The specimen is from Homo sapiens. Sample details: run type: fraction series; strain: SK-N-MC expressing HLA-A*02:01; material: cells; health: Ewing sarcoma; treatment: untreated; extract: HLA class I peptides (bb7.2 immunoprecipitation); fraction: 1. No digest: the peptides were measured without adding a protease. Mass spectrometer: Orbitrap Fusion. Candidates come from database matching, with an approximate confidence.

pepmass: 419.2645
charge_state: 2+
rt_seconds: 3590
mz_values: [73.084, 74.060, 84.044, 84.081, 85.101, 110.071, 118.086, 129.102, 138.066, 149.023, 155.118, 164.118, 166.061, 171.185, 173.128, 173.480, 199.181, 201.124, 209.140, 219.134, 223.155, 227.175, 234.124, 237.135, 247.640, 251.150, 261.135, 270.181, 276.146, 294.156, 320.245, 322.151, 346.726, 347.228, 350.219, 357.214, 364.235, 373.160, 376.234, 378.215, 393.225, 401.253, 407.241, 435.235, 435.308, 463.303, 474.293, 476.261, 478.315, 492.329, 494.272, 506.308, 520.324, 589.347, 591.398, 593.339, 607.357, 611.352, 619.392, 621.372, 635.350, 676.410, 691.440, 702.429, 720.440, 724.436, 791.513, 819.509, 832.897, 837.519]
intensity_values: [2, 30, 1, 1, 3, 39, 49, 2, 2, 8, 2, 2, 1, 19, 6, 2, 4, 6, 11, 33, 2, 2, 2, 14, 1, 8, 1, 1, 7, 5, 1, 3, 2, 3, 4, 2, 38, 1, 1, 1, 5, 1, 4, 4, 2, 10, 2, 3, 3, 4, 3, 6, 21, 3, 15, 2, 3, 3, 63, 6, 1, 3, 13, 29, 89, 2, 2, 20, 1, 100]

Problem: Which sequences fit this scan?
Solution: LLHVGVTV
Certainty: 99%

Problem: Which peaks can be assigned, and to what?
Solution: 837.52 is p, 720.44 is b7, 619.39 is b6, 118.09 is y1, 110.07 is imm. H, 364.24 is b3, 219.13 is y2, 74.06 is imm. T, 702.43 is b7-H2O, 520.32 is b5, 591.40 is a6, 237.14 is HV internal, 209.14 is HV-CO internal, 463.30 is b4, 251.15 is LH internal, 201.12 is y2-H2O, 294.16 is HVG internal, 393.23 is HVGV internal, 407.24 is LHVG internal, 350.22 is LHV internal, 199.18 is a2, 492.33 is a5, 611.35 is y6, 724.44 is y7, 435.31 is a4, 227.18 is b2, 474.29 is y5, 223.16 is LH-CO internal, 357.21 is y4-H2O, 593.34 is y6-H2O

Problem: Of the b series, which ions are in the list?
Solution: b2, b3, b4, b5, b6 and b7.

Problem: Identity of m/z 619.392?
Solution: What appears at m/z 619.392 is b6, namely the first 6 residues (LLHVGV), charge 1+.